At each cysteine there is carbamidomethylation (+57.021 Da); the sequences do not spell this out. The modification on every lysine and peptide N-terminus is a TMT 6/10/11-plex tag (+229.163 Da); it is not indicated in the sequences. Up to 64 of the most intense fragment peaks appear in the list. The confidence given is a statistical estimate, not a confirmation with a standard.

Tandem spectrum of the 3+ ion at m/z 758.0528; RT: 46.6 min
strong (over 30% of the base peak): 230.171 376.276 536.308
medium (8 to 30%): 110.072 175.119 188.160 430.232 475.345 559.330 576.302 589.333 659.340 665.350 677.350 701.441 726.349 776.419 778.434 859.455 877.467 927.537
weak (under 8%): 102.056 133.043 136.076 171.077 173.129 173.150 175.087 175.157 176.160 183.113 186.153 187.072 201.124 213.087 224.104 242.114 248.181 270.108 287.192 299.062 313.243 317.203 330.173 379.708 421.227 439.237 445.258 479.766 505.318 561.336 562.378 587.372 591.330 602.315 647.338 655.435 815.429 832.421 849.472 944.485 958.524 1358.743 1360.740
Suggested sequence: AGSMTVTVGETCALECK, secure
PTMs: only the fixed ones
Elemental formula: C88[13C]8H164N22[15N]2O32S3
Precursor mass error: +2.2 ppm
Intensity explained: 49%
Backbone bonds with an ion: 10 of 16
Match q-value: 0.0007
Source protein: Titin (Ttn, A2ASS6)
Position in protein: 6598-6614
Neutral mass: 2271.137 Da
Residues the ladder does not order: A1-S3, V8-C12
Explained peaks: 376.276 y1 | 536.308 y2 | 665.350 y3 | 778.434 y4 | 849.472 y5 | 445.258 b3 | 576.302 b4 | 677.350 b5 | 776.419 b6 | 877.467 b7 | 647.338 y3-H2O | 659.340 b5-H2O | 859.455 b7-H2O | 958.524 b8-H2O | 102.056 imm. E | 133.043 imm. C(cam) | 230.171 tag ion

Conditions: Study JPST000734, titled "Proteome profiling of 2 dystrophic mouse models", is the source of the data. The sample comes from Mus musculus. Recorded for this sample: strain: C57BL/6 background; material: tibialis anterior muscle; health: mixed: healthy and Duchenne muscular dystrophy models; time: 16 weeks of age; multiplexed genotypes: wild type, mdx, mdx52 (3 mice each); fraction: IEF fraction 55. The proteins were cleaved with trypsin. The instrument in this experiment was Q Exactive; ions were fragmented by HCD.